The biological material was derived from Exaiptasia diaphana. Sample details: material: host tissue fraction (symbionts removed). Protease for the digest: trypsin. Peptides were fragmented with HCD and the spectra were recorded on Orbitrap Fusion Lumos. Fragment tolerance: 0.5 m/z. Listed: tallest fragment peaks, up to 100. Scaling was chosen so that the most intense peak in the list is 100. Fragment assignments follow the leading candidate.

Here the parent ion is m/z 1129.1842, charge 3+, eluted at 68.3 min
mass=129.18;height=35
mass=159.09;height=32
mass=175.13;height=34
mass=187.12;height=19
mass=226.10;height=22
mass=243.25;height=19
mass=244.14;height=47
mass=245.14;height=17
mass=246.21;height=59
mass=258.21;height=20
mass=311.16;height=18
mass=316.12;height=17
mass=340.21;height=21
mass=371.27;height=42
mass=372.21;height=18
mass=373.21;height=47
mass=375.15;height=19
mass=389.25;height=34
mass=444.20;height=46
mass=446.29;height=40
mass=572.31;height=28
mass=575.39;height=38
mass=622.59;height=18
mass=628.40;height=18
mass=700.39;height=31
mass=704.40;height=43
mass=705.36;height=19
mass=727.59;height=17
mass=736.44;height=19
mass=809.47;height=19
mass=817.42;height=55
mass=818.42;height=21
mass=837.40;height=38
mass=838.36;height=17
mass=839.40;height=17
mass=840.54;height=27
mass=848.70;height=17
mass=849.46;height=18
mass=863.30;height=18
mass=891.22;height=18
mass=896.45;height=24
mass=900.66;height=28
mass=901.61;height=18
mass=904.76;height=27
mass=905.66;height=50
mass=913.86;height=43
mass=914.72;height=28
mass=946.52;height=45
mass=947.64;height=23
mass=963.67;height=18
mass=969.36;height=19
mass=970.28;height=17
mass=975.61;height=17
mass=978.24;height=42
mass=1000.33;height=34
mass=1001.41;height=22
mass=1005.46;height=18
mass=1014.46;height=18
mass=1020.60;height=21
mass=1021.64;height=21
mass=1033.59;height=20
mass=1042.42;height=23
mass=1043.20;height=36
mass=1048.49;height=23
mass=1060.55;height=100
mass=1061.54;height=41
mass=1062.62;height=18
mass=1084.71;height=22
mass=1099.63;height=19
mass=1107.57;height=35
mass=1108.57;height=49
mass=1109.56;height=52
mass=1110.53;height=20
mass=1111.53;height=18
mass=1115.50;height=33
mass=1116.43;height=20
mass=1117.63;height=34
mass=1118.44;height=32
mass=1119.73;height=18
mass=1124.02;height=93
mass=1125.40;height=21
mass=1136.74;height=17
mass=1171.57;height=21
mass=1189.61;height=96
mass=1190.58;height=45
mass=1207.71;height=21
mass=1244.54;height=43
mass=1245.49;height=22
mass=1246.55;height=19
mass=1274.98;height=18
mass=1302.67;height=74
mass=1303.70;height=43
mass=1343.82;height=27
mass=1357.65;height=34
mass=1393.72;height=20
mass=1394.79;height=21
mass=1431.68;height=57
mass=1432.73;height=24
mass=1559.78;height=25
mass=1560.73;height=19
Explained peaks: y_9 at 1060.55; y_10 at 1189.61; y_11 at 1302.67; y_2 at 246.21; y_12 at 1431.68; y_7 at 817.42; b_2 at 244.14; b_3 at 373.21; b_4 at 444.20; y_8 at 946.52; y_10 iso1 at 1190.58; y_11 iso1 at 1303.70; b_10 at 1244.54; y_6 at 704.40; b_15^2 at 913.86; b_16^2 at 978.24; y_9 iso1 at 1061.54; y_4 at 446.29; b_7 at 837.40; y_5 at 575.39; b_1 at 129.18; y_1 at 175.13; b_11 at 1357.65; b_8 at 1000.33; b_9 at 1115.50; b_6 at 700.39; b_5 at 572.31; y_22^2 at 1343.82; y_13 at 1559.78; y_22^3 at 896.45; y_12 iso1 at 1432.73; y_8 iso1 at 947.64; y_26^3 at 1048.49; b_8 iso1 at 1001.41; b_2-H2O at 226.10; b_10 iso1 at 1245.49; y_10-H2O at 1171.57; y_7 iso1 at 818.42; b_17-H2O^2 at 1033.59; b_9 iso1 at 1116.43; y_13 iso1 at 1560.73; b_12^2 at 736.44; y_6 iso1 at 705.36; y_3 at 375.15; y_25^3 at 1005.46; b_7 iso1 at 838.36
Hits:
* [Carbamidomethyl]-ADEAQQHYDEINNKLQELENELEEAEAR (0.80)
* something else (0.20)
Precursor neutral mass: 3384.531 Da